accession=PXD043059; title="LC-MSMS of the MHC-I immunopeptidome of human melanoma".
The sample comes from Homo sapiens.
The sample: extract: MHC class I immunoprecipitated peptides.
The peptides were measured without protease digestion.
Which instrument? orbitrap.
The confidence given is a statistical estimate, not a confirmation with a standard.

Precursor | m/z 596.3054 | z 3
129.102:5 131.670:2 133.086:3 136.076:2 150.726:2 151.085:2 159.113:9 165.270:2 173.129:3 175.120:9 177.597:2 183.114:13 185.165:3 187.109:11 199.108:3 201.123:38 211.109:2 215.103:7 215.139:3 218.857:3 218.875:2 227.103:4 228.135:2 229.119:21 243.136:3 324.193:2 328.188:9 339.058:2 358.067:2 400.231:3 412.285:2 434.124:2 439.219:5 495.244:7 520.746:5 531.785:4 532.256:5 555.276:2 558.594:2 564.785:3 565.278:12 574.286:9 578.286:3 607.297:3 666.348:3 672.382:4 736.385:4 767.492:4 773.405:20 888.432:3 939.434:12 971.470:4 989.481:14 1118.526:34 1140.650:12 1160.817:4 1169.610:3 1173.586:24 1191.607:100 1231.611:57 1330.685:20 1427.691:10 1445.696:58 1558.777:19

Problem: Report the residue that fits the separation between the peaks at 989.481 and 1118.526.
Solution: Here the gap is 129.045, a match for glutamate (E) with its residue mass of 129.043.

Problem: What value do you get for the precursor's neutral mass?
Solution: Multiplying (m/z − 1.00728) by 3 gives a neutral mass of 1785.894 Da.

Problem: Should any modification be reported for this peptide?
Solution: No modifications to list.

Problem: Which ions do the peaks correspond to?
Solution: 773.405 (y6), 888.432 (y7), 989.481 (y8), 495.244 (y8 2+), 1118.526 (y9), 1231.611 (y10), 1330.685 (y11), 1445.696 (y12), 1558.777 (y13), 229.119 (b2), 129.102 (y1-H2O), 971.470 (y8-H2O), 607.297 (y10-H2O 2+), 1427.691 (y12-H2O), 211.109 (b2-H2O), 324.193 (b3-H2O), 439.219 (b4-H2O), 201.123 (a2), 187.109 (internal DV-CO), 215.103 (internal DV), 215.139 (internal LE-CO), 243.136 (internal LE), 328.188 (internal VID)

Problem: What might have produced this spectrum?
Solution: EVIDVLETDGHFREK 0.99

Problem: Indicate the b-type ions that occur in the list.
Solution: b2.

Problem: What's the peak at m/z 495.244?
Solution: The ion y8 2+ gives the peak at m/z 495.244; it corresponds to the last 8 residues (TDGHFREK), charge 2+.

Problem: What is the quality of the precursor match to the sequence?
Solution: Calculation gives m/z 596.3039, hence an error of +2.6 ppm.

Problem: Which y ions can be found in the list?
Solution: y6, y7, y8, y9, y10, y11, y12 and y13.